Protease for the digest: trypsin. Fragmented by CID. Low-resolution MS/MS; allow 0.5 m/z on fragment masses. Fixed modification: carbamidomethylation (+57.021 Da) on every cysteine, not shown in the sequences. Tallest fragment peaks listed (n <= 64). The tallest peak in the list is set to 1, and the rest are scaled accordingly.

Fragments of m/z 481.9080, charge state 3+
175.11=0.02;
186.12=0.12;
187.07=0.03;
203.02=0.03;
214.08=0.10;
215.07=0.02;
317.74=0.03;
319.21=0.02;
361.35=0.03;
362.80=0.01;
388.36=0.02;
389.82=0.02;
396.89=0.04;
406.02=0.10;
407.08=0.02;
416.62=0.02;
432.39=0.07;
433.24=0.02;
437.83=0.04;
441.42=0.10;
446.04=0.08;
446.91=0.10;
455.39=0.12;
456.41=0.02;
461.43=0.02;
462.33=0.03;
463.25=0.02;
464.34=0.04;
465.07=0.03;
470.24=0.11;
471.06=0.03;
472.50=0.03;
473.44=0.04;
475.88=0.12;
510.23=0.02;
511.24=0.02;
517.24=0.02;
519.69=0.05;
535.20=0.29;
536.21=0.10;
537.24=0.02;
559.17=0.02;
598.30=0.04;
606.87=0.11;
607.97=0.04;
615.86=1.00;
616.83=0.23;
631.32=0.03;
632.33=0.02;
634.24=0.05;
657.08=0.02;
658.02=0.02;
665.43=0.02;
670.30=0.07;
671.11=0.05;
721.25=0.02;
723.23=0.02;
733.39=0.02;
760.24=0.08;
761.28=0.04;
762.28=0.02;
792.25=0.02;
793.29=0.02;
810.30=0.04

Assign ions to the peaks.
186.12: a2, 214.08: b2, 361.35: y7^2, 406.02: y4 or b8^2, 455.39: b9^2, 462.33: y9^2, 464.34: b4, 475.88: p-18^3, 519.69: b10^2, 535.20: y5, 536.21: y5 iso1, 606.87: y12-18^2, 615.86: y12^2, 634.24: y6, 665.43: y13^2, 792.25: b8-18, 793.29: b8-17, 810.30: b8

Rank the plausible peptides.
NVIHGSDSVESATK (0.99)

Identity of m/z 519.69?
mz=519.69; ion=b10^2; description=the first 10 residues (NVIHGSDSVE), charge 2+

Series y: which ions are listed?
y5, y6, y7, y9, y12 and y13.

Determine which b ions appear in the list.
b2, b4, b8, b9 and b10.

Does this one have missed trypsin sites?
No.